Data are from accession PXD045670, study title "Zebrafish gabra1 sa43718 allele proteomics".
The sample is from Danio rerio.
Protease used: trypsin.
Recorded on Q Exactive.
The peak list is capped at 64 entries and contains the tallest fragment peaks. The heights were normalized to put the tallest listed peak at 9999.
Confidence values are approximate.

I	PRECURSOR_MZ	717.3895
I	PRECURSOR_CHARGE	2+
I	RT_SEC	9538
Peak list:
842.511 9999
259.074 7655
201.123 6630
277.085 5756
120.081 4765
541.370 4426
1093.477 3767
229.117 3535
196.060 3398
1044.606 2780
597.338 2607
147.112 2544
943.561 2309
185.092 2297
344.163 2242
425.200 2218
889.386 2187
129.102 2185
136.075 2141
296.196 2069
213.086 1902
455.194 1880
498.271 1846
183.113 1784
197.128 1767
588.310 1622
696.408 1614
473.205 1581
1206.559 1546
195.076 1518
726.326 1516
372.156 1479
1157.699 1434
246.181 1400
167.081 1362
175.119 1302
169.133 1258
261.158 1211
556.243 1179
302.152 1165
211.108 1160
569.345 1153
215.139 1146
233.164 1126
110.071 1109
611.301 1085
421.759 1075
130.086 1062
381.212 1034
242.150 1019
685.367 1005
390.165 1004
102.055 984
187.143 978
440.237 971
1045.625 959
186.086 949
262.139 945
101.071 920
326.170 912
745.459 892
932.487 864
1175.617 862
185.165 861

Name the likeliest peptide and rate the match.
EM(+15.99)ITTPGFPVVVK (prob. 99%)

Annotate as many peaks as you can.
147.112 y1
246.181 y2
541.370 y5
745.459 y7
842.511 y8
421.759 y8^2
943.561 y9
1044.606 y10
1157.699 y11
277.085 b2
390.165 b3
129.102 y1-H2O
130.086 y1-NH3
213.086 b2-CH4SO
259.074 b2-H2O
326.170 b3-CH4SO
372.156 b3-H2O
473.205 b4-H2O
102.055 a1
296.196 PVV internal
302.152 PGF internal
498.271 PGFPV internal
597.338 PGFPVV internal
120.081 F immonium
Likely interfering peptide: EVIGFYDSVYDK (2+), giving b2 229.117, y2 262.139, y3 425.200, y5 611.301, y6 726.326, y7 889.386, y9 1093.477, y10 1206.559